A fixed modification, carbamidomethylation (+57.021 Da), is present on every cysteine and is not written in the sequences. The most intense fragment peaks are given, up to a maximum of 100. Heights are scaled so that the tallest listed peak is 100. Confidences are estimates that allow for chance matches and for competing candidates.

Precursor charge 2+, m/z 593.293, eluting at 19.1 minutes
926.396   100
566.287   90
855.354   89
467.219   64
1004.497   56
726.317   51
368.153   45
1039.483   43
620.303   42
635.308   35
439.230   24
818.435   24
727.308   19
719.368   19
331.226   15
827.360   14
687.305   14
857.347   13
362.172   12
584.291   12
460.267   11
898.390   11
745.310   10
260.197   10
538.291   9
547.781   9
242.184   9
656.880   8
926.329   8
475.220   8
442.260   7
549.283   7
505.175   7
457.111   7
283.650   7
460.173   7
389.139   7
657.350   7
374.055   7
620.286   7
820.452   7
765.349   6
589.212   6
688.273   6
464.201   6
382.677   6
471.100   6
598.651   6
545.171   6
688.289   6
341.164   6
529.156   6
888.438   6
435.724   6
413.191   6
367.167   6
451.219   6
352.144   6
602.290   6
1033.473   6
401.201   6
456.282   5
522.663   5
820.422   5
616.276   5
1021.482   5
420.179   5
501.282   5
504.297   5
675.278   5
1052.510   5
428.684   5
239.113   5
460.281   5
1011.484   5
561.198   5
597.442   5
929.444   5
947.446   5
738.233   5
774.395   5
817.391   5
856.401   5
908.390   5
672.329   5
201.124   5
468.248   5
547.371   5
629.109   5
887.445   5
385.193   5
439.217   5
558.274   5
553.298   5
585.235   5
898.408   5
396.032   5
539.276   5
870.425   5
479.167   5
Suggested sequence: QAGE(-h2o)VVCEALK
Conf.: very low, 30%
Could also be: QAGE(-h2o)VVCEAIK [very low, 10%]
These differ only by I and L, which have the same mass.
Neutral mass: 1184.571 Da
Interpreted peaks for the first candidate:
260.197 y2
331.226 y3
460.267 y4
620.303 y5
719.368 y6
818.435 y7
368.153 b4
467.219 b5
566.287 b6
726.317 b7
855.354 b8
926.396 b9
1039.483 b10
242.184 y2-H2O
442.260 y4-H2O
602.290 y5-H2O
239.113 b3-H2O
908.390 b9-H2O
1021.482 b10-H2O
538.291 a6
827.360 a8
1011.484 a10
584.291 prec-H2O^2

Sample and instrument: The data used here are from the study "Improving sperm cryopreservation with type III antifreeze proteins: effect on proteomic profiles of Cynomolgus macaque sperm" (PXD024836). Conditions of this sample: organism: Macaca fascicularis; material: sperm. Proteins were subjected to digestion with trypsin. MS/MS acquired on timsTOF Pro.